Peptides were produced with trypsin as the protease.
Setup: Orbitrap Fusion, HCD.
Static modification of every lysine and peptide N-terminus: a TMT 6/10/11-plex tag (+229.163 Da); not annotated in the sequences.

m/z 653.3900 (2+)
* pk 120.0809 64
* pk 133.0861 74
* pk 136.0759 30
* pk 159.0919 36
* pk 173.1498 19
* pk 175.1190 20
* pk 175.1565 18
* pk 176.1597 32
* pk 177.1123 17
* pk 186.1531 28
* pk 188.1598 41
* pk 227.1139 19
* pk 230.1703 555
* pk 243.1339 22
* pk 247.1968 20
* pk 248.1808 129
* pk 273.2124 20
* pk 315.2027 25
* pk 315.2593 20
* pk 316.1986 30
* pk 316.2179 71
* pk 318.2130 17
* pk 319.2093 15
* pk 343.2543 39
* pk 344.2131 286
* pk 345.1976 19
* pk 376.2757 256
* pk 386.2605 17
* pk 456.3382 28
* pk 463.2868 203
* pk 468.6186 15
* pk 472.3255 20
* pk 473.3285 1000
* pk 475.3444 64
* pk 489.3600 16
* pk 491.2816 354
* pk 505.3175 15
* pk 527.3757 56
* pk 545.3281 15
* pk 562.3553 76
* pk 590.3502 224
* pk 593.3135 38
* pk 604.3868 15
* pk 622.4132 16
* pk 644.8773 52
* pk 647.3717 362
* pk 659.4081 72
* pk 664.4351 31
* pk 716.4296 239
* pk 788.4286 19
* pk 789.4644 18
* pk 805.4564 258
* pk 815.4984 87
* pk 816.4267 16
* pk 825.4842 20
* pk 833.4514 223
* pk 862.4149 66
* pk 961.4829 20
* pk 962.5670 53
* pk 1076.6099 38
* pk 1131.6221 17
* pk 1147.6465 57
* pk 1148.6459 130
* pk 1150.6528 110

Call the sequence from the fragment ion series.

The 2+ precursor at m/z 653.3900 corresponds to a neutral mass of 1304.765 Da.

Stepping through the y ions from the C-terminus, beginning from water plus a proton (19.018):
y1 376.2757: +357.2579 = K(+229.16)
y2 473.3285: +97.0528 = P
y3 659.4081: +186.0796 = W
y4 716.4296: +57.0215 = G
y5 815.4984: +99.0688 = V
y6 962.5670: +147.0686 = F
What remains between the final y ion and the whole peptide (MH+)? 343.21 = N with the terminal +229.16

b-ion series, N-terminus onward, starting at 1.007 (a proton):
b1 344.2131: +343.2058 = N with the terminal +229.16
b2 491.2816: +147.0685 = F
b3 590.3502: +99.0686 = V
b4 647.3717: +57.0215 = G
b5 833.4514: +186.0797 = W
Between the last b ion and the whole peptide (MH+ - H2O): 454.31 = tentatively K(+229.16) + P, order unknown

Peptide match NFVGWPK; calc. mass 1304.765 Da.

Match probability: 99%
Matched peaks: 120.08 -> imm(F), 159.09 -> imm(W), 230.17 -> cleaved tag, 316.22 -> a(1), 344.21 -> b(1), 376.28 -> y(1), 463.29 -> a(2), 473.33 -> y(2), 491.28 -> b(2), 562.36 -> a(3), 590.35 -> b(3), 644.88 -> parent-NH3++, 647.37 -> b(4), 659.41 -> y(3), 716.43 -> y(4), 805.46 -> a(5), 815.50 -> y(5), 816.43 -> b(5)-NH3, 833.45 -> b(5), 962.57 -> y(6)